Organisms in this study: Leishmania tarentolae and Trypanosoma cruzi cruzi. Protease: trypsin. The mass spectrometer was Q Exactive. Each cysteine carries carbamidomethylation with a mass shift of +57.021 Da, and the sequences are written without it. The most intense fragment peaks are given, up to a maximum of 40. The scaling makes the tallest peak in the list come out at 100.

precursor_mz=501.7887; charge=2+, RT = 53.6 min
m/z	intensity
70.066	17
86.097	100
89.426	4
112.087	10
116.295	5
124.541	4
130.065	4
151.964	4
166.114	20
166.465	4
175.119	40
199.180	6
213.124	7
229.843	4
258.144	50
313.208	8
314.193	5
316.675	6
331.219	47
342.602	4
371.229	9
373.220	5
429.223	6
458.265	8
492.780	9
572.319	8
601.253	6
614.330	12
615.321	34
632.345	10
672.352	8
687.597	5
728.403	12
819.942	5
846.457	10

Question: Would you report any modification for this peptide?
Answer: None.

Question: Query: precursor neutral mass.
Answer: Taking the proton mass 1.00728 off the m/z and then multiplying by 2 gives 1001.563 Da.

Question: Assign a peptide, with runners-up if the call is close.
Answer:
- SGLLSVDRR (prob. 0.99)

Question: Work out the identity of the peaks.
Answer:
| m/z | ion |
|---|---|
| 175.119 | y1 |
| 331.219 | y2 |
| 632.345 | y5 |
| 316.675 | y5(2+) |
| 373.220 | y6(2+) |
| 258.144 | b3 |
| 371.229 | b4 |
| 458.265 | b5 |
| 672.352 | b7 |
| 313.208 | y2-18 |
| 314.193 | y2-17 |
| 429.223 | y3-17 |
| 614.330 | y5-18 |
| 615.321 | y5-17 |
| 728.403 | y6-17 |
| 492.780 | parent-18(2+) |
| 86.097 | imm. L/I |
| 112.087 | imm. R-17 |

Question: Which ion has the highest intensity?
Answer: m/z 86.097 is identified as imm. L/I, representing the immonium ion of leucine or isoleucine.